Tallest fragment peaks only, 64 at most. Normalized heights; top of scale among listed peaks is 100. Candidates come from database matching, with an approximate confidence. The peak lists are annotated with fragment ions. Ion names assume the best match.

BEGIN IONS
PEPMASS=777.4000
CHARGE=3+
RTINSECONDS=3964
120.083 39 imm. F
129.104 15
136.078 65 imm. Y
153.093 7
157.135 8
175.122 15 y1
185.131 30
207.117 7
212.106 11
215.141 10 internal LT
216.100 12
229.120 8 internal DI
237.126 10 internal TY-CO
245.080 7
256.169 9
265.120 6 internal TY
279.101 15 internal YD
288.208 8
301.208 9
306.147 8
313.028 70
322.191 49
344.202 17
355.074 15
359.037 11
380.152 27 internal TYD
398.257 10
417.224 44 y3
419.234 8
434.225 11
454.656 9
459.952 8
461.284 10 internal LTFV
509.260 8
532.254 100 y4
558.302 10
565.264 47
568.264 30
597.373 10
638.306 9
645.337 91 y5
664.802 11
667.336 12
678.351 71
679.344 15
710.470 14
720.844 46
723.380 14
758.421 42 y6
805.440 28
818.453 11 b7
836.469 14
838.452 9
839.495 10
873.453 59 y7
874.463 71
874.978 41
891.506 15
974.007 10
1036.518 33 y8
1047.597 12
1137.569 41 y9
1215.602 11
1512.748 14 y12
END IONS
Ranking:
* [+43.0058]-GEKLTFVDFLTYDILDQNR (98%)
Calculated monoisotopic mass: 2329.1590 Da | Mass error: +8.2 ppm | Explained intensity: 43% | Backbone bonds with an ion: 9 of 18 | Organism: Homo sapiens | Measured neutral mass: 2329.178 Da | Order not fixed by the main ion series: G1-V7, D8-L10, Q17-N18

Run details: This sample is of Homo sapiens origin. The spectra were recorded with HCD fragmentation.